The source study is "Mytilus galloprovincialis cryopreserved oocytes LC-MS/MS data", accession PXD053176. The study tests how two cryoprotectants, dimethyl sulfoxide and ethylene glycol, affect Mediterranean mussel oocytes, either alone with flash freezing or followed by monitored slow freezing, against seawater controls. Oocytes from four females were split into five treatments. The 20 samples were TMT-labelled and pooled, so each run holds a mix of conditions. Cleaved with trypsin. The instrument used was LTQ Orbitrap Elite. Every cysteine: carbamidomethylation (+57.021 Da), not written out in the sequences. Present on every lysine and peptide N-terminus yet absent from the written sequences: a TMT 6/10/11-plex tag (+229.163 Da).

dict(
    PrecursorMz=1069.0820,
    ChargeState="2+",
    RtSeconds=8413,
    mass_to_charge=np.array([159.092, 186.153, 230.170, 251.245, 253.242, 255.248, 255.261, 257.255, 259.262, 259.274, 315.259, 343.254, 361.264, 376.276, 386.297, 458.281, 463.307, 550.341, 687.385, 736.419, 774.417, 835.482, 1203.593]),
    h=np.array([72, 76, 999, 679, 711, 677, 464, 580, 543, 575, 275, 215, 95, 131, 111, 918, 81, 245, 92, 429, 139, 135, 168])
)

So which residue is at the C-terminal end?
Lysine [K].

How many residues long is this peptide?
Number of residues: 16.

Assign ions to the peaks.
376.276 -> y1 +K, 463.307 -> y2 +S, 550.341 -> y3 +S, 736.419 -> y4 +W, 835.482 -> y5 +V, 343.254 -> b1 +L, 458.281 -> b2 +N(+0.98), 687.385 -> b5 +TGA, 774.417 -> b6 +S, 1203.593 -> b10, 315.259 -> a1, 159.092 -> Imm-W, 230.170 -> intact tag

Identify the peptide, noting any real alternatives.
LN(+0.98)TGASIDSNVVWSSK (confident)